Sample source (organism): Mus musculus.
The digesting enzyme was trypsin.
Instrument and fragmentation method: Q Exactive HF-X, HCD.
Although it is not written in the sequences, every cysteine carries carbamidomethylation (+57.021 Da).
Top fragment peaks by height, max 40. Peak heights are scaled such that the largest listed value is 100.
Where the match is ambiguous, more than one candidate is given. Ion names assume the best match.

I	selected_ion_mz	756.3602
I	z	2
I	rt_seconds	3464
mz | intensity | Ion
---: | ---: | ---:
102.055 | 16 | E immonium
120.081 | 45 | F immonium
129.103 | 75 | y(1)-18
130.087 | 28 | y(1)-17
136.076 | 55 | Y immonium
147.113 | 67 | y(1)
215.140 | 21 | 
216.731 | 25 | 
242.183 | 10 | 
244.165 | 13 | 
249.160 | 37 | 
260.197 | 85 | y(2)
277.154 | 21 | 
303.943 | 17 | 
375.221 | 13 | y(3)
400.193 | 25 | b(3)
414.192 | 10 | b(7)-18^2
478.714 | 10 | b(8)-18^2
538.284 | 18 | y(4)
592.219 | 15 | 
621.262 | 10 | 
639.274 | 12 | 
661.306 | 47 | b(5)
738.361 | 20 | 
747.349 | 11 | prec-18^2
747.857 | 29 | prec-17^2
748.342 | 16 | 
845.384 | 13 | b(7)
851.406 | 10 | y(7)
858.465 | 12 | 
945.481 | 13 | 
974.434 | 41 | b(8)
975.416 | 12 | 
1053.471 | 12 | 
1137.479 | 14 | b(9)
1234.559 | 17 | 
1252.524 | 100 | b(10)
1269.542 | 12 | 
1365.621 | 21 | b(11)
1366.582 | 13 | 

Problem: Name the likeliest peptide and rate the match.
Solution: RQDFNPSEYDLK (confident)

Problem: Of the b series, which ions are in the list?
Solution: b3, b5, b7, b8, b9, b10 and b11.

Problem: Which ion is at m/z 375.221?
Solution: The peak at m/z 375.221 is the ion y(3), which here means the last 3 residues (DLK), charge 1+.

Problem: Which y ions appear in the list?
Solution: y1, y2, y3, y4 and y7.